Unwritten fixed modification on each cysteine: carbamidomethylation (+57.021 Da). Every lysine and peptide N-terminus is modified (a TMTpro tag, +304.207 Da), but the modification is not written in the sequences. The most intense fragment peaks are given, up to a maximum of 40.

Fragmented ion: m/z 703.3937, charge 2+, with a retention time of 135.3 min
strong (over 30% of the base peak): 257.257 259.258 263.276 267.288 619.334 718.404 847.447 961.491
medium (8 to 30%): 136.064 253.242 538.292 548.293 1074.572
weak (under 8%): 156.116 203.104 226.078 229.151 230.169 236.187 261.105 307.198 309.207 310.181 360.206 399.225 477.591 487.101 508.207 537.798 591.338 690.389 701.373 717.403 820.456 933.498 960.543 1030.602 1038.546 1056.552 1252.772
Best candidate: DQAVENILLS (prob. 95%)
Mods: only the fixed ones
Formula: C55[13C]7H105N13[15N]2O21
Error: -4.0 ppm
Cleavages seen: 6 of 9
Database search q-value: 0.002
Peaks accounted for: 619.334 b3; 961.491 b6; 718.404 b4; 847.447 b5; 548.293 b2; 1074.572 b7; 933.498 a6; 701.373 b4-NH3; 591.338 a3; 1056.552 b7-H2O

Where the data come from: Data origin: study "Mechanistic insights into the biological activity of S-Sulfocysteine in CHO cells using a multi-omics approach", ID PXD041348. Sample origin: Cricetulus griseus. Experimental condition: run type: fraction series; strain: CHO-K1 GS; material: cells; extract: tryptic peptides, high pH reversed-phase fraction; fraction: fraction 1. Proteins were subjected to digestion with trypsin. The data come from timsTOF Pro.